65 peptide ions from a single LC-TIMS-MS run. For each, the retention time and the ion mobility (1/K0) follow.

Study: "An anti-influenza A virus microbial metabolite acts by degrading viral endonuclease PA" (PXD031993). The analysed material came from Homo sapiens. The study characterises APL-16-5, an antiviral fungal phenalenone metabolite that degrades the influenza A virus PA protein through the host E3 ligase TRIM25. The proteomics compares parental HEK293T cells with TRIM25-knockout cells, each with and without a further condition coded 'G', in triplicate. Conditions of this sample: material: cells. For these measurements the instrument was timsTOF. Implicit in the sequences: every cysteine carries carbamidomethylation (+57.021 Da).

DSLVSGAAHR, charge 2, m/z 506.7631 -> 1/K0 0.858, RT 10.0 min
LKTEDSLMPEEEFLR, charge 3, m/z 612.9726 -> 1/K0 0.842, RT 54.7 min
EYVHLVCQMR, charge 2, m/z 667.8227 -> 1/K0 0.982, RT 29.8 min
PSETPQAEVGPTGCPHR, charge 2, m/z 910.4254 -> 1/K0 1.081, RT 13.8 min
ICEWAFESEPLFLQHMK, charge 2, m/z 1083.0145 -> 1/K0 1.247, RT 75.4 min
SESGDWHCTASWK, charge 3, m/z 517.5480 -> 1/K0 0.792, RT 23.3 min
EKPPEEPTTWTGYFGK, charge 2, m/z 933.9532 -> 1/K0 1.129, RT 47.1 min
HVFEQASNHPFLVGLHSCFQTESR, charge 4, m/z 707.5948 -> 1/K0 1.000, RT 45.9 min
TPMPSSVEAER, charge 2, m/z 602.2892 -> 1/K0 0.907, RT 19.2 min
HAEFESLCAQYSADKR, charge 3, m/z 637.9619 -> 1/K0 0.935, RT 25.7 min
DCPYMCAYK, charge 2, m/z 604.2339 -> 1/K0 0.912, RT 27.2 min
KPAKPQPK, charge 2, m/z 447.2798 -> 1/K0 0.869, RT 0.3 min
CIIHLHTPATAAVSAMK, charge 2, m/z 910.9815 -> 1/K0 1.164, RT 38.1 min
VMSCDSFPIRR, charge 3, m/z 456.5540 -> 1/K0 0.767, RT 28.4 min
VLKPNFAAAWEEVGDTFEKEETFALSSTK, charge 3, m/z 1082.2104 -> 1/K0 1.128, RT 84.2 min
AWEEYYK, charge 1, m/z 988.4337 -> 1/K0 1.167, RT 28.8 min
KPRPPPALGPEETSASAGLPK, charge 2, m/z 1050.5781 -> 1/K0 1.196, RT 26.8 min
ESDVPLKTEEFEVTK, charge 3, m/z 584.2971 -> 1/K0 0.882, RT 38.0 min
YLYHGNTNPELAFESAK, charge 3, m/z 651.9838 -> 1/K0 0.884, RT 41.3 min
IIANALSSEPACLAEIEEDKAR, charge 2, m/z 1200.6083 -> 1/K0 1.346, RT 56.3 min
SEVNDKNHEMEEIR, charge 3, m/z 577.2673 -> 1/K0 0.854, RT 10.4 min
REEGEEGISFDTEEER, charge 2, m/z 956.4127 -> 1/K0 1.124, RT 26.5 min
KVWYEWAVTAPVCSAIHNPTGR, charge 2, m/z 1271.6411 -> 1/K0 1.334, RT 60.5 min
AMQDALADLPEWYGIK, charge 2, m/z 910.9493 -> 1/K0 1.135, RT 79.8 min
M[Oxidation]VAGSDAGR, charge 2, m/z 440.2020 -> 1/K0 0.792, RT 8.1 min
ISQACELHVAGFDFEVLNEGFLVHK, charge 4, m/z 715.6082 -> 1/K0 0.975, RT 79.7 min
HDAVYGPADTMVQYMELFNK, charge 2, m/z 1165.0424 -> 1/K0 1.282, RT 81.6 min
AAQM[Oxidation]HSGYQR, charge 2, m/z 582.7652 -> 1/K0 0.896, RT 5.4 min
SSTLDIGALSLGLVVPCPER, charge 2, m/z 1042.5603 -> 1/K0 1.209, RT 84.2 min
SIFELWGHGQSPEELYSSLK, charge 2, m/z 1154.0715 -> 1/K0 1.283, RT 77.2 min
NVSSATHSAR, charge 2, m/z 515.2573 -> 1/K0 0.863, RT 3.9 min
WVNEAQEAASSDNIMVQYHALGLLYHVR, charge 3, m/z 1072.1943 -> 1/K0 1.153, RT 73.3 min
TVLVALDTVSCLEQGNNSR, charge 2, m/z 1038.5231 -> 1/K0 1.286, RT 66.0 min
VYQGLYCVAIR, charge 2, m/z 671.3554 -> 1/K0 0.970, RT 49.6 min
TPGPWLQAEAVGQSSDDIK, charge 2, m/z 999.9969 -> 1/K0 1.202, RT 52.9 min
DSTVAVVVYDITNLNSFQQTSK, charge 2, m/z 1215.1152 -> 1/K0 1.304, RT 85.7 min
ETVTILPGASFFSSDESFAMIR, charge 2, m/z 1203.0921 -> 1/K0 1.294, RT 86.7 min
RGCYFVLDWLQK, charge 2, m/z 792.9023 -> 1/K0 1.051, RT 72.3 min
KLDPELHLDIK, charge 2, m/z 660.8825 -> 1/K0 0.977, RT 37.6 min
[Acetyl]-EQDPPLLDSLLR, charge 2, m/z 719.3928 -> 1/K0 1.012, RT 62.9 min
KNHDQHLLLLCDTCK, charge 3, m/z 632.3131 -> 1/K0 0.855, RT 24.5 min
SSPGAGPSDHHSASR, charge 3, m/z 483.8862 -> 1/K0 0.821, RT 5.7 min
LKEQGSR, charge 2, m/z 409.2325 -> 1/K0 0.772, RT 0.5 min
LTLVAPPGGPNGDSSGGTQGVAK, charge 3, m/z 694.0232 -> 1/K0 0.880, RT 67.9 min
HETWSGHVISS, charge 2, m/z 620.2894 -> 1/K0 0.922, RT 19.4 min
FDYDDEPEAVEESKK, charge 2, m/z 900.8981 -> 1/K0 1.086, RT 26.9 min
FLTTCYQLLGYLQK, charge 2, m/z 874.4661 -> 1/K0 1.119, RT 76.8 min
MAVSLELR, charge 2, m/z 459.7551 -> 1/K0 0.837, RT 41.3 min
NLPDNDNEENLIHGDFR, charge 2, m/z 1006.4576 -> 1/K0 1.171, RT 42.5 min
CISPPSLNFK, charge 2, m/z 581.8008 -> 1/K0 0.935, RT 37.5 min
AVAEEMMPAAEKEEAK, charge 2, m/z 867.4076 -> 1/K0 1.123, RT 23.8 min
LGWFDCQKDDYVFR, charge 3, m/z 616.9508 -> 1/K0 0.861, RT 62.2 min
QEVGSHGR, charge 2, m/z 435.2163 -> 1/K0 0.773, RT 0.8 min
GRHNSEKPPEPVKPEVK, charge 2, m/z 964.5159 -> 1/K0 1.144, RT 7.2 min
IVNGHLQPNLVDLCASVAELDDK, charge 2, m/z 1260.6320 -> 1/K0 1.341, RT 74.3 min
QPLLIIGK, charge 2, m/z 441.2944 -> 1/K0 0.813, RT 46.3 min
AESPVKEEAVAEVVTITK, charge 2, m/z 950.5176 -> 1/K0 1.160, RT 46.9 min
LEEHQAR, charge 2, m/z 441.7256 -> 1/K0 0.805, RT 3.2 min
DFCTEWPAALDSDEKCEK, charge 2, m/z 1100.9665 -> 1/K0 1.222, RT 52.9 min
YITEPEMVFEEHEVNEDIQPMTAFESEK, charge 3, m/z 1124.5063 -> 1/K0 1.102, RT 73.7 min
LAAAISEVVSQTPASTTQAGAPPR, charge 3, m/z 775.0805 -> 1/K0 1.057, RT 50.8 min
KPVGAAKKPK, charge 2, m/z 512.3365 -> 1/K0 0.838, RT 0.2 min
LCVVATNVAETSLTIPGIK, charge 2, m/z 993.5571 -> 1/K0 1.186, RT 73.0 min
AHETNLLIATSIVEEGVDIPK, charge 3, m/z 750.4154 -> 1/K0 0.952, RT 74.4 min
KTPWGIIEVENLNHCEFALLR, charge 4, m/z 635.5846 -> 1/K0 0.872, RT 75.4 min